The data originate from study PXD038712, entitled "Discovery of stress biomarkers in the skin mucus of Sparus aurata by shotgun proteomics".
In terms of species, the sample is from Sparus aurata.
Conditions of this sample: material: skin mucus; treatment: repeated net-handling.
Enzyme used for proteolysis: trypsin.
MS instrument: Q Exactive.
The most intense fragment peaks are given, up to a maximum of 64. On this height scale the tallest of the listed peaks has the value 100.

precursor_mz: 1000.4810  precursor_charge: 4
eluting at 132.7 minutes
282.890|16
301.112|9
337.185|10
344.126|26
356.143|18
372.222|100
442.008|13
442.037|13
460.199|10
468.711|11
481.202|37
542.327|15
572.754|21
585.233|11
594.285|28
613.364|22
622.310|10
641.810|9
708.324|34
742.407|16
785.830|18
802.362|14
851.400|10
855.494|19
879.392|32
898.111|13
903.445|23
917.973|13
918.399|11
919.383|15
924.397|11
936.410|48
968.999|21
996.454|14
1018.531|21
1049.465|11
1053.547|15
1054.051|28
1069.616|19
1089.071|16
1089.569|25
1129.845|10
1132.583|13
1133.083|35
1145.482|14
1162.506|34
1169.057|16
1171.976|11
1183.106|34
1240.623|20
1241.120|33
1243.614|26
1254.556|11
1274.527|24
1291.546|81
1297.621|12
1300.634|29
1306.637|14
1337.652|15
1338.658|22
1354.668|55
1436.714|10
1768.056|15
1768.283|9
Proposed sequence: [+42.0106]-ATEHINGNGPEEPMDTSAAVTHSEHFQTLLEAGLPQK
Estimated probability: 99%
Formula: C171H264N48O61S
Calculated monoisotopic mass: 3997.8752 Da
Precursor mass error: +4.9 ppm
Explained intensity: 68%
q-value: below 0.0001
Precursor neutral mass: 3997.895 Da
Peaks accounted for: 344.13 is PMD internal, 356.14 is PEE internal, 372.22 is y3, 460.20 is b9-NH3++, 468.71 is b9++, 481.20 is b4, 542.33 is y5, 572.75 is b11-H2O++, 594.29 is b5, 613.36 is y6, 708.32 is b6, 742.41 is y7, 851.40 is a8, 855.49 is y8, 879.39 is b8, 903.45 is y25+++, 917.97 is y16++, 918.40 is b9-H2O, 919.38 is b9-NH3, 936.41 is b9, 1053.55 is y19++, 1054.05 is y19++ M+1, 1069.62 is y10, 1089.07 is y20++, 1089.57 is y20++ M+1, 1132.58 is y21++, 1145.48 is b11-NH3, 1162.51 is b11, 1183.11 is y22++, 1240.62 is y23++, 1241.12 is y23++ M+1, 1274.53 is b12-NH3, 1291.55 is b12, 1297.62 is y24-NH3++, 1354.67 is y25++